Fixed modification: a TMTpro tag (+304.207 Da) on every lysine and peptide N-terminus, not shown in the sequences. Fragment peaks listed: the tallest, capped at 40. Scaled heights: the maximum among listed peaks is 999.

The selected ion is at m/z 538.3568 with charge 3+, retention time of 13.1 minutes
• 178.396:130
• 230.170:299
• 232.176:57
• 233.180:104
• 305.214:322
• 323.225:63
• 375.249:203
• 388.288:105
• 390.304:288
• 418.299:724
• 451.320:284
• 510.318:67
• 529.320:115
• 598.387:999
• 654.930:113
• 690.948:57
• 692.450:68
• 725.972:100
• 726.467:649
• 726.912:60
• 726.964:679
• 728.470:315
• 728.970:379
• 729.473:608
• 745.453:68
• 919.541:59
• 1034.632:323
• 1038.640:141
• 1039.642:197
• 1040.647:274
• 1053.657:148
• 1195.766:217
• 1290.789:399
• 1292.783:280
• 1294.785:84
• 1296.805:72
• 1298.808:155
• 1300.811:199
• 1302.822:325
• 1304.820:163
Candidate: LPSGAKK - medium, 75%; something else - very low, 25%
Fragment assignments:
intact tag 305.214
a1 390.304
b1 418.299
y1 451.320
y6++ 598.387
internal PSGAK 745.453
y6 1195.766

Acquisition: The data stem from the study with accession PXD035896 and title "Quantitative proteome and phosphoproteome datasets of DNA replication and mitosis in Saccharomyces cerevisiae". The biological material was derived from Saccharomyces cerevisiae. The sample: strain: W303; material: cells; genotype: wild type; medium: YEPD (yeast extract, peptone, glucose); method: TMT isobaric labelling. Proteins were cut into peptides with trypsin. Ions fragmented via HCD.